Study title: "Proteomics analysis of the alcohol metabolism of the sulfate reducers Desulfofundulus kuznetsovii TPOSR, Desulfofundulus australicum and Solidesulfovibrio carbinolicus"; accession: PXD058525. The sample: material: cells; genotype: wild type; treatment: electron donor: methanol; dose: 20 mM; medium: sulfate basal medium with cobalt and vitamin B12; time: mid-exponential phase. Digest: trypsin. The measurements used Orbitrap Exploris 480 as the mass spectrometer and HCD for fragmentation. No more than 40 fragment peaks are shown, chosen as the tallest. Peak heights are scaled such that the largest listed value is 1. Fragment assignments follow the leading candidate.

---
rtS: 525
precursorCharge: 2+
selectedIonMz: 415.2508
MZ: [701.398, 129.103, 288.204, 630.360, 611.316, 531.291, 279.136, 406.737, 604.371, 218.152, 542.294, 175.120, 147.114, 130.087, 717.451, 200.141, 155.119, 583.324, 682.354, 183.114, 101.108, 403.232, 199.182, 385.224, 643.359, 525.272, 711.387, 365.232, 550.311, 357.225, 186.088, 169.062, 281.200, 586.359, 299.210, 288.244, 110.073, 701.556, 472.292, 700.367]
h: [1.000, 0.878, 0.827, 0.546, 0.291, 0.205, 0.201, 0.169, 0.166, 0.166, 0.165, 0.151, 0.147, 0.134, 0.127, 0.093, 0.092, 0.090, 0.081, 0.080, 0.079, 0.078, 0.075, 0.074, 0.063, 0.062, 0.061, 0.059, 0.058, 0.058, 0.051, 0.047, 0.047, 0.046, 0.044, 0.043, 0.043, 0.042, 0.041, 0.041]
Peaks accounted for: y1 (175.120), y2 (288.204), y3 (403.232), y4 (531.291), y5 (630.360), y6 (701.398), b2 (200.141), b3 (299.210), b5 (542.294), y3-18 (385.224), b2-17 (183.114), b3-18 (281.200), b5-17 (525.272), a1 (101.108), p-17(2+) (406.737)
Putative IDs:
1) KAVQDLR [99%]
Formula: C35H64N12O11 | Calculated monoisotopic mass: 828.4818 Da | Error: +6.4 ppm | Intensity explained: 54% | Bond coverage: 6 of 6 | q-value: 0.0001 | Protein: Methyl-accepting chemotaxis protein (C3Y92_09005, A0A4P6HKB3) | Location: 206-212 | Neutral mass: 828.487 Da